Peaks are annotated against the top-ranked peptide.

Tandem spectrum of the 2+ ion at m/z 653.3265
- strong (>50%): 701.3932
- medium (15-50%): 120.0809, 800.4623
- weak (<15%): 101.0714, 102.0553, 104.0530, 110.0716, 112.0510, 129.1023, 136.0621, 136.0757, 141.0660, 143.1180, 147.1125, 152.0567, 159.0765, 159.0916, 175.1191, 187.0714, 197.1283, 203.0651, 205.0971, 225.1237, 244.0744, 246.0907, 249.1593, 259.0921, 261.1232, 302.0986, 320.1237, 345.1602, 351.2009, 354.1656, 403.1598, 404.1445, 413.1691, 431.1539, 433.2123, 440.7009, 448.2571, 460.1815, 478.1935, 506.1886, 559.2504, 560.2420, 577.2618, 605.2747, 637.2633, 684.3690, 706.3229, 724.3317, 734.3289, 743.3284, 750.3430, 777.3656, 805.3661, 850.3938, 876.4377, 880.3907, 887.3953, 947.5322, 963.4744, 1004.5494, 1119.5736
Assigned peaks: {"102.06": "E immonium", "120.08": "F immonium", "159.08": "a2", "175.12": "y1", "187.07": "b2", "197.13": "internal VP", "205.10": "internal GF", "302.10": "b3", "320.12": "internal DGF", "351.20": "y7^2", "478.19": "a5", "506.19": "b5", "684.37": "y7-NH3", "701.39": "y7", "800.46": "y8", "947.53": "y9", "1004.55": "y10", "1119.57": "y11"}
Potential peptides:
* GEDGFVPSALGTR (prob. 0.99)
Mods: none
Monoisotopic mass: 1304.6361 Da
Precursor mass error: +1.8 ppm
Share of listed intensity explained: 51%
Cleavages seen: 6 of 12
Neutral mass: 1304.638 Da
Order not fixed by the main ion series: G1-E2, P7-T12

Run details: Sample species: Homo sapiens. Experimental condition: run type: fraction series; strain: Hep3B; material: cells; health: hepatocellular carcinoma; method: Q Exactive, data-dependent LC-MS/MS; fraction: fraction 2. Precursor fragmentation: HCD.